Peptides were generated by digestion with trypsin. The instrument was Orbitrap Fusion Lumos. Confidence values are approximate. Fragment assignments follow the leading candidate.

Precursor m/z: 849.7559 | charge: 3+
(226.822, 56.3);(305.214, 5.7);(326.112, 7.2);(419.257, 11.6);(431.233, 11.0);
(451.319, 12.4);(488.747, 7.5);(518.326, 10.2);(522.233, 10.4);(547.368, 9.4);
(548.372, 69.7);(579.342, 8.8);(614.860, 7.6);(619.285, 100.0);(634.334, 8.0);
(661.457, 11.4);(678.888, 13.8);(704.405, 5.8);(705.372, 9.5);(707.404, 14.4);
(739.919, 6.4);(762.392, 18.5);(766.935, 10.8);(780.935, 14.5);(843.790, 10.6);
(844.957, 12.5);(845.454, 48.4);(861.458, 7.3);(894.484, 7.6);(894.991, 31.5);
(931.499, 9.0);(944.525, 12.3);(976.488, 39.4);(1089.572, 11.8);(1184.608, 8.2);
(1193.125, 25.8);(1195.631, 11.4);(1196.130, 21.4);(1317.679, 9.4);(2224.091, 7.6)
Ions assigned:
305.214,tag ion
326.112,y2
522.233,y4
619.285,y5
634.334,b3
705.372,b4
762.392,b5
861.458,b6
976.488,b7
1089.572,b8
1317.679,b10
Proposed peptide: (+304.21)-AEEAGVDLVEISPNAEPPVC(+47.98)R (strong)
Elemental formula: C101[13C]7H176N26[15N]2O40S; Calculated monoisotopic mass: 2546.2495 Da; Precursor error: -1.4 ppm; Matched intensity: 32%; Backbone bonds with an ion: 10 of 20; Neutral mass: 2546.246 Da; Residues the ladder does not order: A1-E3, V9-E10, I11-E16, P18-V19, C20-R21